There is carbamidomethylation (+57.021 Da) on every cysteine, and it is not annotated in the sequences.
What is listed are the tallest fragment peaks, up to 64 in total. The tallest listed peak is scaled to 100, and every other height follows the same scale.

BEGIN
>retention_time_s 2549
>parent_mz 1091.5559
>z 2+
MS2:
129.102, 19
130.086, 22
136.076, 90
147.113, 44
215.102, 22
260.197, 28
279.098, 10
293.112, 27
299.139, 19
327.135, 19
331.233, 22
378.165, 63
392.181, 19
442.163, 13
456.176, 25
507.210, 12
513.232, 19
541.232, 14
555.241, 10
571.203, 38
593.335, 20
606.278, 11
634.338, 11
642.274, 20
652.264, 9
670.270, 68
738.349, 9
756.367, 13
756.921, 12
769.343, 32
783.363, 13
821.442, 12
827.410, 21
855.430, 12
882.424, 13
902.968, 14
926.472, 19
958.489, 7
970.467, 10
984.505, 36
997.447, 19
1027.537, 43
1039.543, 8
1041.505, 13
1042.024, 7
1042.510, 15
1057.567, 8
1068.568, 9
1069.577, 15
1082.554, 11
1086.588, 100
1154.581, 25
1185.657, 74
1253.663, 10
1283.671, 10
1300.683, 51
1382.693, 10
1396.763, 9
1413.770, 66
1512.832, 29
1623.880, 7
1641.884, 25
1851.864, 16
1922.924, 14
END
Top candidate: VDYYEVLDVPRQASSEAIK (99%)
Mods: none | Calculated monoisotopic mass: 2181.0954 Da | Mass error: +0.9 ppm | Neutral mass: 2181.097 Da
Identified fragments: y10 (1086.588) | Imm-Y (136.076) | y11 (1185.657) | b5 (670.270) | y13 (1413.770) | b3 (378.165) | y12 (1300.683) | y1 (147.113) | int(DYYE) (571.203) | y17^2 (984.505) | b6 (769.343) | y14 (1512.832) | y2 (260.197) | int(YE) (293.112) | y15 (1641.884) | int(YYE) (456.176) | y3 (331.233) | b2 (215.102) | y1-17 (130.086) | a5 (642.274) | y11^2 (593.335) | int(YY-28) (299.139) | y1-18 (129.102) | int(YY) (327.135) | int(YEV) (392.181) | a4 (513.232) | b8 (997.447) | b16 (1851.864) | b17 (1922.924) | b4 (541.232) | y16^2 (902.968) | b7 (882.424) | int(DYY) (442.163) | y14^2 (756.921) | y15^2 (821.442) | y6 (634.338) | p-18^2 (1082.554) | y12-17 (1283.671) | int(DY) (279.098) | int(YYEV) (555.241) | b5-18 (652.264) | y10-18 (1068.568) | y18^2 (1042.024) | y15-18 (1623.880)

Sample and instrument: Method used for fragmentation: HCD. The peptides are synthetic standards.